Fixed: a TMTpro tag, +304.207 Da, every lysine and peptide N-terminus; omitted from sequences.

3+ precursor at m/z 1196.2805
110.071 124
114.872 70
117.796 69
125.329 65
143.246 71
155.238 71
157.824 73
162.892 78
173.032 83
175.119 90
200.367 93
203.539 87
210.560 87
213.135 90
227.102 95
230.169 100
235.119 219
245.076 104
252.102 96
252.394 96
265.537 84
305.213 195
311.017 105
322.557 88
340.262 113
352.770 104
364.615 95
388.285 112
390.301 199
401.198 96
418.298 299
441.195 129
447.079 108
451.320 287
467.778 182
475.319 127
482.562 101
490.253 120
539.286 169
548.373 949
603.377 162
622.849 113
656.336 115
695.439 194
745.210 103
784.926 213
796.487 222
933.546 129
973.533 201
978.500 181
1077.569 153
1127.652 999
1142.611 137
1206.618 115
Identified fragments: 451.320 is y1, 548.373 is y2, 695.439 is y3, 796.487 is y4, 933.546 is y5, 1127.652 is y7, 418.298 is b1, 475.319 is b2, 603.377 is b3, 978.500 is b6, 1077.569 is b7, 1206.618 is b8, 1142.611 is b8-CH4SO, 390.301 is a1, 227.102 is internal-PE, 235.119 is internal-PH, 245.076 is internal-DE, 441.195 is internal-DPEV, 110.071 is imm. H, 305.213 is intact tag
ID: IGQM(+15.99)NNVELDDELLDPEVDPPHTFPK
P(correct): 90%
Modified residues: oxidation on M4
Theoretical neutral mass: 3585.8158 Da
Cleavages seen: 12 of 25
From protein: H(+)/Cl(-) exchange transporter 7 (Clcn7, O70496)
Species: Mus musculus
Precursor neutral mass: 3585.820 Da
Residues whose order the peaks leave open: M4-N6, L9-D19

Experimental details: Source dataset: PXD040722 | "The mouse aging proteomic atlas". Sampled organism(s): Mus musculus. The sample: strain: C57BL/6J; genotype: wild type; mixed in run: ages 6, 15, 24 and 30 months. The proteins had been digested by trypsin. Spectrometer: Orbitrap Fusion Lumos.